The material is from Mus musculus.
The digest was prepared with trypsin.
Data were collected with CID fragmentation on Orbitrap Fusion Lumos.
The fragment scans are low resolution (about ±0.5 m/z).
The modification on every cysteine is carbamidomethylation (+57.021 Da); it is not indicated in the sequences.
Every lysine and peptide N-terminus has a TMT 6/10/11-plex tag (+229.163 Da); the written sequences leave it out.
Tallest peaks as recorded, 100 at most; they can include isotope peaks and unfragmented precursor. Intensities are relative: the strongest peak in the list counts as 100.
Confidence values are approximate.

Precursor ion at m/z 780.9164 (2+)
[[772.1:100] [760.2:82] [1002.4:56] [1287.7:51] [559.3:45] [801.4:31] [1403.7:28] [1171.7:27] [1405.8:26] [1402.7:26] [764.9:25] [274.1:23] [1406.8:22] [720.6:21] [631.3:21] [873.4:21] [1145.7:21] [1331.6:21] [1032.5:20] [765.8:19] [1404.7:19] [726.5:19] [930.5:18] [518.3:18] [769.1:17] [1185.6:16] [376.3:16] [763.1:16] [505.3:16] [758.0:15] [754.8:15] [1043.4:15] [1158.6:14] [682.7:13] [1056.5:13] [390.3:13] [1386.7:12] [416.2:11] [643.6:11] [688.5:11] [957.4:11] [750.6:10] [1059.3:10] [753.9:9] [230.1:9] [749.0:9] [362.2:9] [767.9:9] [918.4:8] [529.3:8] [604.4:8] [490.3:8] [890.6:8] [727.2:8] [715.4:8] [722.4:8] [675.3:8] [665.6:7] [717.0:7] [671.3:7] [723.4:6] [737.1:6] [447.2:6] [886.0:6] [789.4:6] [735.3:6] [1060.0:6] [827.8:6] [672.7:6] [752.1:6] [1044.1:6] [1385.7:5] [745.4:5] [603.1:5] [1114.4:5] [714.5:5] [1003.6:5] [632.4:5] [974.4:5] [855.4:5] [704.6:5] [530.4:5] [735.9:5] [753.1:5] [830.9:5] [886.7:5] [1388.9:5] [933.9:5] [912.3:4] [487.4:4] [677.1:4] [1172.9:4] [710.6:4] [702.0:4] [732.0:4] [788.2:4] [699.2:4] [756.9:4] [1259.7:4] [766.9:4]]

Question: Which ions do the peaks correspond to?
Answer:
- y2 +VR, 274.1
- y5 +GVE, 559.3
- y7 +LE, 801.4
- y8 +E, 930.5
- y11 +GAL, 1171.7
- b1 +C, 390.3
- b2 +G, 447.2
- b3 +A, 518.3
- b4 +L, 631.3
- b5 +E, 760.2
- b6 +L, 873.4
- b7 +E, 1002.4
- b9 +GV, 1158.6
- b10 +E, 1287.7
- b11 +V, 1386.7
- y6-NH3, 671.3
- b6-H2O, 855.4
- a1, 362.2
- a3, 490.3
- parent-H2O 2+, 772.1
- b4 13C, 632.4
- b7 13C, 1003.6

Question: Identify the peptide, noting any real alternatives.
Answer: CGALELEGVEVR, 99%

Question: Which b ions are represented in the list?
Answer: b1, b2, b3, b4, b5, b6, b7, b9, b10 and b11.

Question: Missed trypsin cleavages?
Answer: No missed sites.

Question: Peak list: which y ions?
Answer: y2, y5, y7, y8 and y11.